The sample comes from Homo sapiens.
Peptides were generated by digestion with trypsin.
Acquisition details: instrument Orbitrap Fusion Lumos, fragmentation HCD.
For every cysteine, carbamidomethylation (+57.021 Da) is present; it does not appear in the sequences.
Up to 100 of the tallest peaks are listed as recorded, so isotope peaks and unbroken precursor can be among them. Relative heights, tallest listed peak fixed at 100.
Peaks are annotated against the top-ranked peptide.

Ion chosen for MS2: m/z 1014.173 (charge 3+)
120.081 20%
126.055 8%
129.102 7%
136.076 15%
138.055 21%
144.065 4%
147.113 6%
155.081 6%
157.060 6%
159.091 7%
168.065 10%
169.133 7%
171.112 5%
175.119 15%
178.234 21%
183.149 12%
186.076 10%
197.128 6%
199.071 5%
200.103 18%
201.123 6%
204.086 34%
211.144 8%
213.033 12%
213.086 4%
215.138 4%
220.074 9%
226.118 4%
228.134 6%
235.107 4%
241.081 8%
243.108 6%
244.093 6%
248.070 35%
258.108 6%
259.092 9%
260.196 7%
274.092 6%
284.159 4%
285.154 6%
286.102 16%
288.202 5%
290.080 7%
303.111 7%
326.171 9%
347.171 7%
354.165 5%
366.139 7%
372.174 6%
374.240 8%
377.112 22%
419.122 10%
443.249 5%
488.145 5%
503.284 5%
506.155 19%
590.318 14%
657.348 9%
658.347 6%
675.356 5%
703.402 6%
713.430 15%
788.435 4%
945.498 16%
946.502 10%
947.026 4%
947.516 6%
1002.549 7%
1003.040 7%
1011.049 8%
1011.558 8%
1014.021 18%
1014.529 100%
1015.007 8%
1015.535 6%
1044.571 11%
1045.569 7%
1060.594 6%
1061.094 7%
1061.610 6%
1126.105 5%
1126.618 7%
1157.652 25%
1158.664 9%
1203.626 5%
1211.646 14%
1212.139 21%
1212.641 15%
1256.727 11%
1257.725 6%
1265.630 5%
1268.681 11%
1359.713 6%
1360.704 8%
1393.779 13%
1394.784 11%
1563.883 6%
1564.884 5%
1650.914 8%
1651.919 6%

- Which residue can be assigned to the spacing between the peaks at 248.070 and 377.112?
  The residue matching the gap of 129.042 is glutamate (E), residue mass 129.043.

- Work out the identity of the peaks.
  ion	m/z
b2	248.07
y10	1157.65
b3	377.11
y22^2 iso1	1212.14
b4	506.16
y8	945.50
y22^2 iso2	1212.64
y5	590.32
y22^2	1211.65
y12	1393.78
y9	1044.57
y12 iso1	1394.78
y11	1256.73
int(CEE)	419.12
y8 iso1	946.50
y10 iso1	1158.66
a2	220.07
y3	374.24
y18^2	1011.05
y18^2 iso1	1011.56
y15	1650.91
y1-H2O	129.10
int(GNM)	303.11
y18-NH3^2	1002.55
y19^2 iso1	1061.09
y9 iso1	1045.57
y2	260.20
y15 iso1	1651.92
y1	147.11
y11 iso1	1257.73
y14	1563.88
y19^2	1060.59
y6	703.40
int(LGN)	285.15
int(EEL)	372.17
int(EEL-H2O)	354.17
y20^2	1126.11
b4-H2O	488.15
y4	503.28
y14 iso1	1564.88
y17^2	947.03

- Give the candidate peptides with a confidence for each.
  SCEELGNMVQELSGLHVLVNQLSENLK (confidence 0.99)